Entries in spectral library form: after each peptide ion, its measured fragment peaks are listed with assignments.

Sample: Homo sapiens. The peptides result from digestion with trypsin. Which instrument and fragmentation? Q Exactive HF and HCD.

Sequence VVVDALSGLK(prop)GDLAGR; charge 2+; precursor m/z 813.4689
120.081,0.156; 129.103,0.134; 136.076,0.186; 140.107,0.847; 157.134,0.119; 171.113,0.070 [int. GL]
171.150,0.333 [a2]; 175.120,0.331 [y1]; 183.150,0.088; 197.129,0.068; 199.145,0.391 [b2]; 201.124,0.072 [int. LS]
215.139,0.078; 232.141,0.131 [y2]; 243.134,0.079; 244.165,0.110; 286.141,0.206 [int. VDA]; 288.204,0.130
298.143,0.149; 298.212,0.101 [b3]; 300.156,0.080 [int. DAL]; 303.178,0.076 [y3]; 303.235,0.200; 314.174,0.086 [int. VVD]
316.153,0.069; 355.235,0.079 [int. GLK(prop)]; 385.208,0.237 [int. VVDA]; 399.225,0.136 [int. VDAL]; 401.217,0.070; 416.262,0.207 [y4]
442.278,0.196; 456.282,0.099 [a5]; 484.278,0.107 [b5]; 495.264,0.213; 498.293,0.171; 588.310,0.324 [y6]
706.437,0.092; 741.432,0.069; 772.433,0.270 [y7]; 827.504,0.171; 856.483,0.123; 885.515,0.111 [y8]
937.454,0.070; 942.541,0.504 [y9]; 948.978,0.081; 954.441,0.069; 964.556,0.087; 989.518,0.177
1026.610,0.148; 1029.571,1.000 [y10]; 1031.563,0.098; 1033.530,0.083; 1065.499,0.107; 1066.488,0.112
1069.472,0.106; 1101.499,0.069; 1142.657,0.322 [y11]; 1196.539,0.103; 1197.520,0.241; 1211.676,0.100
1213.693,0.198 [y12]; 1328.718,0.276 [y13]; 1427.797,0.190 [y14]; 1428.773,0.100
Estimated confidence: 90%